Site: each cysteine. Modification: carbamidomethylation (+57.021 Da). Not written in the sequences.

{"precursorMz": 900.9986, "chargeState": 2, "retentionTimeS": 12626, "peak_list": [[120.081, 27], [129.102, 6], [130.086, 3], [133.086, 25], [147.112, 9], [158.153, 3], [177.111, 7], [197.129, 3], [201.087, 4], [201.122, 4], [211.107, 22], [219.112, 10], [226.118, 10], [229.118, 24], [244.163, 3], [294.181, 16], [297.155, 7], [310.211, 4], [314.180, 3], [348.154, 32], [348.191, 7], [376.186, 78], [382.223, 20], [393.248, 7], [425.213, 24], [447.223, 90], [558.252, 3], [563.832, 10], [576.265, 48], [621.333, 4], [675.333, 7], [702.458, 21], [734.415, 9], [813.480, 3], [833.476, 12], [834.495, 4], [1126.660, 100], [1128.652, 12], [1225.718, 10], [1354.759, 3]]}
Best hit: [+42.0106]-SVFAEVPQAQPVLVFK - 0.99
Modified residues: acetylation on the N-terminus
Theoretical neutral mass: 1799.9822 Da
From protein: Aspartate aminotransferase, cytoplasmic (GOT1, P17174)
Residues: 5-20
Explained peaks: y1+ 147.112; y2+ 294.181; y3+ 393.248; y6+ 702.458; y10+ 1126.660; y10++ 563.832; y11+ 1225.718; y12+ 1354.759; b2+ 229.118; b3+ 376.186; b4+ 447.223; b5+ 576.265; b6+ 675.333; y1-H2O+ 129.102; y1-NH3+ 130.086; y7-NH3+ 813.480; b2-H2O+ 211.107; b5-H2O+ 558.252; a2+ 201.122; a3+ 348.191; VP internal 197.129; AE internal 201.087; FA internal 219.112; PQ internal 226.118; PQA internal 297.155; PVL internal 310.211; FAE internal 348.154; PQAQ internal 425.213; PQAQPV internal 621.333; imm. F 120.081

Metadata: Sample from Homo sapiens. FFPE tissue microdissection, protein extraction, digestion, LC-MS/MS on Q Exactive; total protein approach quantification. Conditions of this sample: material: colorectal tissue, microdissected cells (FFPE); clinical group: adenoma. Precursor fragmentation: HCD.